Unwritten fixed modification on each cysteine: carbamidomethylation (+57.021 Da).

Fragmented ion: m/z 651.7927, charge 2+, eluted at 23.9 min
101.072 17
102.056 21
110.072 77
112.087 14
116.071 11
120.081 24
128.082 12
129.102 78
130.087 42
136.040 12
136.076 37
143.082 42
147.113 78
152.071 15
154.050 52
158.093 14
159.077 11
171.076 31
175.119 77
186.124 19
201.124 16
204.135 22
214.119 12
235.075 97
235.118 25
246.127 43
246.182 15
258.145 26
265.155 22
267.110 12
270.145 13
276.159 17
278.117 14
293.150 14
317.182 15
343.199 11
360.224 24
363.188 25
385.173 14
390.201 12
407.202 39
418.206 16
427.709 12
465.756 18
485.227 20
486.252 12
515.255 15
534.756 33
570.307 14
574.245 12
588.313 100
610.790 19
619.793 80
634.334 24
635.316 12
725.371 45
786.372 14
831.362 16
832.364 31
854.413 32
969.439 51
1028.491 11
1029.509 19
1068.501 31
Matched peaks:
588.313	y5
235.075	b2
619.793	parent-CH4SO^2
110.072	immonium H
175.119	y1
969.439	y8
725.371	y6
534.756	y9^2
854.413	y7
171.076	b2-CH4SO
1068.501	y9
363.188	y6^2
102.056	immonium E
485.227	y8^2
418.206	y3
570.307	y5-H2O
385.173	b4-CH4SO
112.087	immonium R-NH3
158.093	y1-NH3
270.145	b3-CH4SO
427.709	y7^2
Ranked matches:
1. SM(+15.99)VDEHGINER: 0.99
Molecular formula: C51H83N17O21S
Precursor error: +2.9 ppm
Backbone bonds with an ion: 7 of 10
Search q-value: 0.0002
Protein's organism: Caenorhabditis elegans

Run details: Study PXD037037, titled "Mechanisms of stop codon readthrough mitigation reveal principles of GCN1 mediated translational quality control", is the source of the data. Species listed for the study: Caenorhabditis elegans and Homo sapiens. enzyme=trypsin. Precursors were fragmented using HCD; instrument: Q Exactive HF.